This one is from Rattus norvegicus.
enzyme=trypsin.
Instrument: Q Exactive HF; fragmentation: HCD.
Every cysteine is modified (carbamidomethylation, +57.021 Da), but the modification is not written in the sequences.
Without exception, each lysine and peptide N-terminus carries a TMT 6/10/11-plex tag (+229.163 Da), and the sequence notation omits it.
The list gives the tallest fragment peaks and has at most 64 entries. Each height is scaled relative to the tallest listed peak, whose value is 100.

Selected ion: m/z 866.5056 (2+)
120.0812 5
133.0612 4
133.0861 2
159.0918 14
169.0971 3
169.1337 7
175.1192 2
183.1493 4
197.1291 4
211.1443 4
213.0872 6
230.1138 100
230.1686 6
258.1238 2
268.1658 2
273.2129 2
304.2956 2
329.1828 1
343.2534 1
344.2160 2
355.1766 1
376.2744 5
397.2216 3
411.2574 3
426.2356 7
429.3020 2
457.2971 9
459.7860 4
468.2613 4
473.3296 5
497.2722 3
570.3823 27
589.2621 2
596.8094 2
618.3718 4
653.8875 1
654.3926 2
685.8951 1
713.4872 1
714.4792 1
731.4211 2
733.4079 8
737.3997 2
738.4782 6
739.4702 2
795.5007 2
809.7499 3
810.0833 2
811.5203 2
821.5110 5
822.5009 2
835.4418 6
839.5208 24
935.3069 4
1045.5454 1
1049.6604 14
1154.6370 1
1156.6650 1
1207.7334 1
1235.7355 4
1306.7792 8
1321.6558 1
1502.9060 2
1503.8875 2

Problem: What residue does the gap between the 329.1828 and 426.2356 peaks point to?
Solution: The gap equals 97.0528 and corresponds to proline (P), which has a residue mass of 97.0528.

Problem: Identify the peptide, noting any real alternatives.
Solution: {"NILPATPIWAPVPN": "99%"}

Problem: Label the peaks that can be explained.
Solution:
- 133.0612: y_1 +N
- 230.1138: y_2 +P
- 329.1828: y_3 +V
- 426.2356: y_4 +P
- 497.2722: y_5 +A
- 344.2160: b_1 +N
- 457.2971: b_2 +I
- 570.3823: b_3 +L
- 738.4782: b_5 +PA
- 839.5208: b_6 +T
- 1049.6604: b_8 +PI
- 1235.7355: b_9 +W
- 1306.7792: b_10 +A
- 1502.9060: b_12 +PV
- 213.0872: y_2-NH3
- 821.5110: b_6-H2O
- 822.5009: b_6-NH3
- 429.3020: a_2
- 811.5203: a_6
- 169.0971: int PA
- 169.1337: int PV-CO
- 183.1493: int LP-CO
- 197.1291: int PV
- 211.1443: int LP
- 258.1238: int WA
- 268.1658: int APV
- 355.1766: int WAP
- 397.2216: int PIW
- 468.2613: int PIWA
- 159.0918: immonium W
- 230.1686: cleaved tag